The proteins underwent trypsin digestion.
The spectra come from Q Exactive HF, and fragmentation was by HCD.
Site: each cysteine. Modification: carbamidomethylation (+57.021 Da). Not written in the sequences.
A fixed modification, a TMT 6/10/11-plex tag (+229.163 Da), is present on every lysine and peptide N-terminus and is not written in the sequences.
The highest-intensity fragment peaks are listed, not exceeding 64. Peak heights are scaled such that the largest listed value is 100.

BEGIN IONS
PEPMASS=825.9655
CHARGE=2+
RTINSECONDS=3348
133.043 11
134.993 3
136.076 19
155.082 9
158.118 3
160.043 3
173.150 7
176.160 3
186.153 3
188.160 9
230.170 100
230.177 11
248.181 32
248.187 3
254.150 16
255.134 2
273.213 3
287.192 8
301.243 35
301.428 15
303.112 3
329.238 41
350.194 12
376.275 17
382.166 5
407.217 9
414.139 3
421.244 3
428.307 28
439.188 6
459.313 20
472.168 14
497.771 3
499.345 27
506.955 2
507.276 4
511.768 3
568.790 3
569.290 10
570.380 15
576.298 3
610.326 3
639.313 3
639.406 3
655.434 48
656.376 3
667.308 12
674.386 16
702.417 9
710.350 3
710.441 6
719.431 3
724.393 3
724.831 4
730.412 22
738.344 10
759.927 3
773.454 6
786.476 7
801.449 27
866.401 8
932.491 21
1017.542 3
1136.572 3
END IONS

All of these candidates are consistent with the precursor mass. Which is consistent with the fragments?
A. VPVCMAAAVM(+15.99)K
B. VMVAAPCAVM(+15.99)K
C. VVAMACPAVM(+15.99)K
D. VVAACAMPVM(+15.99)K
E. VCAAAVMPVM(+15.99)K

D, namely VVAACAMPVM(+15.99)K. Looking at matched b and y ions, we get 2 for A, 2 for B, 4 for C, 9 for D and 5 for E.

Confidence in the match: high
Ion assignments: 133.043 = immonium C(cam), 230.170 = tag ion, 301.243 = a1, 303.112 = int. AAC, 329.238 = b1, 376.275 = y1, 428.307 = b2, 459.313 = y2-CH4SO, 499.345 = b3, 570.380 = b4, 655.434 = y4-CH4SO, 702.417 = a5, 719.431 = y4, 730.412 = b5, 773.454 = a6, 786.476 = y5-CH4SO, 801.449 = b6, 932.491 = b7, 1017.542 = y7-CH4SO